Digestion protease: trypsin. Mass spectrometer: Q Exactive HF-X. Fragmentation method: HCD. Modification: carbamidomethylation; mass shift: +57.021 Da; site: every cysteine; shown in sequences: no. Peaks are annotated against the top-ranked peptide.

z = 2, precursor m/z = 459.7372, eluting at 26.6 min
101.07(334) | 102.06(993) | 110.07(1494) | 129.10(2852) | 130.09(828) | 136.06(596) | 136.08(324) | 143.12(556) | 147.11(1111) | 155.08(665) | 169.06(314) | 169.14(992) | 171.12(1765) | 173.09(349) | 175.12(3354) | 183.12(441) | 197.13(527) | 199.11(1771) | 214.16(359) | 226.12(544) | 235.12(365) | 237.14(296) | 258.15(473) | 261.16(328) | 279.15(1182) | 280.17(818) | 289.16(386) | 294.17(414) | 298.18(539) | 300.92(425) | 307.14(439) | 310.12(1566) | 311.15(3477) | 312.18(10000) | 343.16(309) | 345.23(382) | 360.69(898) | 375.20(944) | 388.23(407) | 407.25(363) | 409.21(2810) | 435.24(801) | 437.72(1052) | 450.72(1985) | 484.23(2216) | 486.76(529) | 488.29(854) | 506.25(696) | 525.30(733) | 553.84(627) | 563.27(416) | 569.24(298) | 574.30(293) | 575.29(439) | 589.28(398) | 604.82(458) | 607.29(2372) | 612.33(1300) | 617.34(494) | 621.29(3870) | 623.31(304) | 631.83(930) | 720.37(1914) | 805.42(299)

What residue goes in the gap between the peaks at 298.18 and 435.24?
Between the peaks lies a gap of 137.06, matching histidine (H), for which the residue mass is 137.06.

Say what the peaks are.
y2 (312.18); y5 (621.29); y5++ (311.15); y1 (175.12); y7++ (409.21); b6 (607.29); y4 (484.23); y6 (720.37); b2 (199.11); a2 (171.12); int. HGD (310.12); imm H (110.07); int. PV-CO (169.14); y6++ (360.69); b3-H2O (280.17); b4 (435.24); int. PVHGD (506.25); b3 (298.18); int. PV (197.13); y2-H2O (294.17); b6-H2O (589.28); a4 (407.25); int. VH (237.14)

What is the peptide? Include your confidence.
TPVHGDHR
Confidence: 0.99

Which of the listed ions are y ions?
y1, y2, y4, y5, y6 and y7.